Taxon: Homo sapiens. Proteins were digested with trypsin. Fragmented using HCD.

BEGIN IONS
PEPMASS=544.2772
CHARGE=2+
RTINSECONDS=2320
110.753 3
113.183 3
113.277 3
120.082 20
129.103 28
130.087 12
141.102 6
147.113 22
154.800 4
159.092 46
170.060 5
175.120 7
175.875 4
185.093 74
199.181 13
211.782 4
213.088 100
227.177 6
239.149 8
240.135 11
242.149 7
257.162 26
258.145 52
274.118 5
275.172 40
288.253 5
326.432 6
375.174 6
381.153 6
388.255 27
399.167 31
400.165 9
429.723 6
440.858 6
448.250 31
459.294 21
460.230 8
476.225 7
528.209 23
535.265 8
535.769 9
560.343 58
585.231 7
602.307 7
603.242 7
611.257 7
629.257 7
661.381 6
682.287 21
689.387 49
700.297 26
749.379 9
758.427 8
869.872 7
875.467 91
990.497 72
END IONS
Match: PDWETAIQK (confidence 0.99)
Modifications: none
Calculated mass: 1086.5346 Da
From protein: Sphingosine kinase 1 (SPHK1, Q9NYA1)
Peak assignments: y1-H2O = 129.103 | y1-NH3 = 130.087 | y1 = 147.113 | immonium W = 159.092 | a2 = 185.093 | b2 = 213.088 | IQ internal = 242.149 | y2-H2O = 257.162 | y2-NH3 = 258.145 | y2 = 275.172 | b3-H2O = 381.153 | y3 = 388.255 | b3 = 399.167 | y7-NH3++ = 429.723 | y4 = 459.294 | b4 = 528.209 | y5 = 560.343 | b5 = 629.257 | b6-H2O = 682.287 | y6 = 689.387 | b6 = 700.297 | y7 = 875.467 | y8 = 990.497